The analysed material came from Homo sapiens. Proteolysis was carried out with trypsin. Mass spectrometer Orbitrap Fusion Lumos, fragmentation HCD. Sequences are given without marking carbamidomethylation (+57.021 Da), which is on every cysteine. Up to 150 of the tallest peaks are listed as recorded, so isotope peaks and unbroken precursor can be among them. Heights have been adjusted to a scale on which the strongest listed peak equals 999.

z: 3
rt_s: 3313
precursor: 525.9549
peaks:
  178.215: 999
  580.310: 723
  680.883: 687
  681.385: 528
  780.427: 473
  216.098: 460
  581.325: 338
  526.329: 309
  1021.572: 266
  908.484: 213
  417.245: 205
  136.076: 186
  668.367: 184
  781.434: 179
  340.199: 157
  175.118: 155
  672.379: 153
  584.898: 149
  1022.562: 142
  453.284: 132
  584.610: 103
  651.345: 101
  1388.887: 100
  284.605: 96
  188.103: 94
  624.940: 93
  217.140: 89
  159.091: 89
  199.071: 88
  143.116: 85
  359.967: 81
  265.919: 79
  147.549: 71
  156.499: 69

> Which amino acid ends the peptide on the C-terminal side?
Arginine, R.

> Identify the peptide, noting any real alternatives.
#1 TNPK[+114.0429]IQSIYLER [99%]

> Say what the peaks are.
- 136.076: Y immonium
- 175.118: y1
- 188.103: a2
- 199.071: b2-NH3
- 216.098: b2
- 340.199: internal-PK[+114.0429]
- 417.245: y3
- 453.284: internal-PK[+114.0429]I
- 580.310: y4
- 651.345: b5-NH3
- 668.367: b5
- 680.883: y10 2+
- 681.385: y10 2+ isotope
- 780.427: y6
- 781.434: y6 isotope
- 908.484: y7
- 1021.572: y8